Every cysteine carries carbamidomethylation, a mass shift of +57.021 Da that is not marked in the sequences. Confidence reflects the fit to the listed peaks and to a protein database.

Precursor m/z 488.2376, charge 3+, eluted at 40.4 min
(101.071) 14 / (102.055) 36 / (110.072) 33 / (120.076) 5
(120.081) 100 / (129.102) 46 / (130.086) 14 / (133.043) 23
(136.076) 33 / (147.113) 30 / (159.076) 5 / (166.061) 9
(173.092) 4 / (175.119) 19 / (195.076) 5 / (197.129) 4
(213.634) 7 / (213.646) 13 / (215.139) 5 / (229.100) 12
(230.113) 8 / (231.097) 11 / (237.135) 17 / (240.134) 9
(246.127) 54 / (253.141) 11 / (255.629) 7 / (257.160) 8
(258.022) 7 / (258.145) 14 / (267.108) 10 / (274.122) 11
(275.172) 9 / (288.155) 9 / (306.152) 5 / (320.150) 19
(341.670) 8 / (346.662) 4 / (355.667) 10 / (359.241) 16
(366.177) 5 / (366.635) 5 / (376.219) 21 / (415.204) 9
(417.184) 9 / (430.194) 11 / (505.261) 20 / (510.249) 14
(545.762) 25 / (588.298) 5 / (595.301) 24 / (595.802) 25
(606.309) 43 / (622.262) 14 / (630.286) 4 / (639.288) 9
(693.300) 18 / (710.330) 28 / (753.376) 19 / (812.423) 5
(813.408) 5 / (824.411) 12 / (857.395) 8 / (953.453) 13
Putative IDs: {"CLVHEAFTETQK": "confident, 99%"}
Monoisotopic mass: 1461.6922 Da
Error: -0.8 ppm
Share of listed intensity explained: 74%
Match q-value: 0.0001
Ions assigned: 101.071 -> imm(Q) | 102.055 -> imm(E) | 110.072 -> imm(H) | 120.081 -> imm(F) | 129.102 -> y_1-H2O | 130.086 -> y_1-NH3 | 133.043 -> a_1 | 147.113 -> y_1 | 230.113 -> TQ internal | 231.097 -> TE internal | 237.135 -> VH internal | 246.127 -> a_2 | 255.629 -> b_4^2 | 257.160 -> y_2-H2O | 258.145 -> y_2-NH3 | 267.108 -> HE internal | 274.122 -> b_2 | 275.172 -> y_2 | 320.150 -> b_5^2 | 346.662 -> b_6-H2O^2 | 355.667 -> b_6^2 | 366.177 -> VHE internal | 376.219 -> y_3 | 505.261 -> y_4 | 510.249 -> b_4 | 545.762 -> y_9^2 | 588.298 -> y_5-H2O | 595.301 -> y_10^2 | 595.802 -> y_10^2 13C | 606.309 -> y_5 | 639.288 -> b_5 | 710.330 -> b_6 | 753.376 -> y_6 | 824.411 -> y_7 | 857.395 -> b_7 | 953.453 -> y_8

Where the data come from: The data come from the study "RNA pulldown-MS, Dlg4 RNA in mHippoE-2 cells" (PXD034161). Biological source: Mus musculus. Recorded for this sample: strain: mHippoE-2; material: hippocampal cell line lysate; extract: RNA pulldown, streptavidin-agarose, biotin elution. Protein cleavage by trypsin. The instrument in this experiment was Q Exactive HF.